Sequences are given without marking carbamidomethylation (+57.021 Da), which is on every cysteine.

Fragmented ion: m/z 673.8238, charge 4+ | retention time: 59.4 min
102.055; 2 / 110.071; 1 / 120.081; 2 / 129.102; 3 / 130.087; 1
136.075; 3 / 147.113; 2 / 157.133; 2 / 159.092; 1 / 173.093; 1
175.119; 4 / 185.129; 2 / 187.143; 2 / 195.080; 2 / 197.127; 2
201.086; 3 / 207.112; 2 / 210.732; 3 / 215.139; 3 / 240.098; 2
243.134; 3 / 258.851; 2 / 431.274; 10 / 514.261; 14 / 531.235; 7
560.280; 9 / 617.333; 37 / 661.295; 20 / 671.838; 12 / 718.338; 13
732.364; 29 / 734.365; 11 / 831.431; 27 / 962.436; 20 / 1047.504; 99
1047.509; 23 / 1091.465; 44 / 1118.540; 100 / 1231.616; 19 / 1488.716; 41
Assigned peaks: 102.06 = immonium E, 120.08 = b2-NH3(2+), 157.13 = internal-LA-CO, 173.09 = internal-EA-CO, 175.12 = y1, 185.13 = internal-LA, 201.09 = internal-EA, 215.14 = internal-EL-CO, 243.13 = internal-EL, 431.27 = y3, 514.26 = b4, 617.33 = y5, 661.30 = b5, 671.84 = y12-NH3(2+), 732.36 = y6, 831.43 = y7, 962.44 = b8, 1047.51 = y9, 1091.47 = b9, 1118.54 = y10, 1231.62 = y11, 1488.72 = y13
Proposed sequence: RVEEM(ox)TEAELEQLASEVDADKQR (very strong)
PTMs: oxidation on M5 | Elemental formula: C109H182N32O45S | Precursor mass error: +0.1 ppm | Explained intensity: 72% | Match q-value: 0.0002 | From protein: Uncharacterized protein (CHLRE_01g000850v5, A8JD41) | Location: 155-177 | Organism: Chlamydomonas reinhardtii

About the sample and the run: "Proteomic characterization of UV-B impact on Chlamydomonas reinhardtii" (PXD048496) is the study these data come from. The sample under study is from Chlamydomonas reinhardtii. Sample details: material: cells, membrane-enriched pellet; treatment: UV-B; time: 16 h; medium: High Salt Medium. Protease for the digest: trypsin. Recorded on Q Exactive HF.